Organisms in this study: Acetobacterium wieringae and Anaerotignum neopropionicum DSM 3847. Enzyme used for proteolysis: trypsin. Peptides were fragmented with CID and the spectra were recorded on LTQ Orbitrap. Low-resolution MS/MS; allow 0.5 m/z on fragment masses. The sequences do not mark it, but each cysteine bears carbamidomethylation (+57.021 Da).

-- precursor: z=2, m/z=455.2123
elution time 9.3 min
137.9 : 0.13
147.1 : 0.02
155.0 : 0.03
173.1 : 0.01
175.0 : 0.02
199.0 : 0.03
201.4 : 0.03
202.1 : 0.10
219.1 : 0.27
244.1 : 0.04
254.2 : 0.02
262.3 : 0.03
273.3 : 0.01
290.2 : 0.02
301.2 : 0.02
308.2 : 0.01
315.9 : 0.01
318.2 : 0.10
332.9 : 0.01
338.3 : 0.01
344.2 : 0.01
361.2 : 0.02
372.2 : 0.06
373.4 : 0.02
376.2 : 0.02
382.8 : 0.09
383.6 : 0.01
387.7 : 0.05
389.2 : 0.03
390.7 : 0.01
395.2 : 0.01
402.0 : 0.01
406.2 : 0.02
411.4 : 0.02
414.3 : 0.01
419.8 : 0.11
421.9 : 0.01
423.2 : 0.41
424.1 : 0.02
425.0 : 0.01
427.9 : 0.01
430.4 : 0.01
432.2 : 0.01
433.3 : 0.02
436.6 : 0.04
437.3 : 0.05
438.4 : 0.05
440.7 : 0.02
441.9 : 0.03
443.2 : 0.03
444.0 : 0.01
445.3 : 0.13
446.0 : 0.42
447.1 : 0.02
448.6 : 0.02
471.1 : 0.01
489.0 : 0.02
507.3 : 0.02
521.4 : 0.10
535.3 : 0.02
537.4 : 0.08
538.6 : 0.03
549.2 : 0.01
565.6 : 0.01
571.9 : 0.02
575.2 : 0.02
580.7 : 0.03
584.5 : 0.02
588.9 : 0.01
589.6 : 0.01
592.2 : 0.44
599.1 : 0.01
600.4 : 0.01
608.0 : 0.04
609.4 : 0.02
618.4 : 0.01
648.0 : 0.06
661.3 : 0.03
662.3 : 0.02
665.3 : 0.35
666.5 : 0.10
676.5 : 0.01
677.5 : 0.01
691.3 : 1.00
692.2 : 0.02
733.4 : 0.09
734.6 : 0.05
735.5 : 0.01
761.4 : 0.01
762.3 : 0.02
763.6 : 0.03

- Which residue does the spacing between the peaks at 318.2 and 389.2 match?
  Observed difference: 71.0. Matching residue: alanine (A). Residue mass: 71.0.

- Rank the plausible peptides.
  AM[Oxidation]VACVDK 99%

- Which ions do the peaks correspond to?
  202.1 (b2-NH3) | 219.1 (b2) | 244.1 (y2-H2O) | 262.3 (y2) | 290.2 (a3) | 318.2 (b3) | 389.2 (b4) | 419.8 (y7^2) | 446.0 (prec-H2O^2) | 521.4 (y4) | 575.2 (y5-NH3) | 592.2 (y5) | 691.3 (y6) | 692.2 (y6 iso1)

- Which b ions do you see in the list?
  b2, b3 and b4.

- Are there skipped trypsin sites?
  No.